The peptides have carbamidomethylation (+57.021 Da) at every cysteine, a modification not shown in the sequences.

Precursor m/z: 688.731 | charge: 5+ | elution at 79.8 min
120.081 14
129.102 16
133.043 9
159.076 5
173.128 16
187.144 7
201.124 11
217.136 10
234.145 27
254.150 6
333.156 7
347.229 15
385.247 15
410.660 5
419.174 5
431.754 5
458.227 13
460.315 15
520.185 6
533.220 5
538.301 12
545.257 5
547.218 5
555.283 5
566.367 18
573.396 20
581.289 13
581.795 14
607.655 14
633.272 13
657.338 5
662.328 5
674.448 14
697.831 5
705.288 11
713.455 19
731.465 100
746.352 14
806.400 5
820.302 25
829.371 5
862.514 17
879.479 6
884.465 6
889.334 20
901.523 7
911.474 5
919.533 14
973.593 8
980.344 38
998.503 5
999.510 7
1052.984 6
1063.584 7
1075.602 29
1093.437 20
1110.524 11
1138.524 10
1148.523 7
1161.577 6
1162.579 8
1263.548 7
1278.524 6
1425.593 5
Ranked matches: {"KEAESCDCLQGFQLTHSLGGGTGSGMGTLLISK": 0.99}
Modified residues: only the fixed ones | Monoisotopic mass: 3438.6218 Da | Matched intensity: 64% | Residues whose order the peaks leave open: K1-E4, Q10-G11, Q13-L18, G23-S24, S32-K33
Explained peaks:
234.15	y2
347.23	y3
460.32	y4
573.40	y5
674.45	y6
731.47	y7
862.51	y8
431.75	y8++
919.53	y9
1063.58	y11
458.23	b4
545.26	b5
705.29	b6
820.30	b7
410.66	b7++
980.34	b8
1093.44	b9
547.22	b9++
1278.52	b11
1425.59	b12
1052.98	b18++
1138.52	b21++
129.10	y1-H2O
713.46	y7-H2O
901.52	y9-H2O
999.51	y21-NH3++
159.08	internal GT
173.13	internal SL-CO
201.12	internal SL
333.16	internal QGF
385.25	internal GTLL
120.08	imm(F)
133.04	imm(C(cam))

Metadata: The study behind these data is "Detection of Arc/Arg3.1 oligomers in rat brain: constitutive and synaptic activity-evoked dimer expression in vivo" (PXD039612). Origin (species): Rattus norvegicus. Digested with trypsin. The fragmentation method was HCD, and the measurements were made on Orbitrap Exploris 480.